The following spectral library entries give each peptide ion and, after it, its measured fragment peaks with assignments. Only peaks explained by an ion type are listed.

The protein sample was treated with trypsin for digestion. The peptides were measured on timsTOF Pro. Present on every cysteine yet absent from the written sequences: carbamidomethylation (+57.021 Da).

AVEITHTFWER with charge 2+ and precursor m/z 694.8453
-----
300.153:1.00 = b(3)
304.162:0.27 = y(2)
479.722:0.42 = y(7)-H2O^2+
488.729:0.35 = y(7)^2+
514.283:0.27 = b(5)
545.272:0.28 = y(8)^2+
600.784:0.36 = y(9)-H2O^2+
609.793:0.52 = y(9)^2+
619.289:0.33 = y(4)-H2O
637.304:0.76 = y(4)
738.345:0.62 = y(5)
976.454:0.99 = y(7)
-----
How sure: 99%

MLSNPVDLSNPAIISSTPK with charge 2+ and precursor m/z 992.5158
-----
345.212:0.51 = y(3)
428.190:0.46 = b(4)-H2O
446.199:0.70 = b(4)
525.248:0.25 = b(5)-H2O
526.228:0.15 = b(5)-NH3
632.353:0.56 = y(6)
826.937:0.30 = y(16)^2+
861.956:0.28 = y(17)-NH3^2+
870.430:0.19 = b(8)
913.528:1.00 = y(9)
939.445:0.18 = b(9)-H2O
957.463:0.41 = b(9)
983.511:0.56 = prec-H2O^2+
1027.571:0.25 = y(10)
1054.480:0.14 = b(10)-NH3
1114.593:0.31 = y(11)
1227.686:0.17 = y(12)
1228.692:0.22 = y(12) isotope
-----
How sure: 99%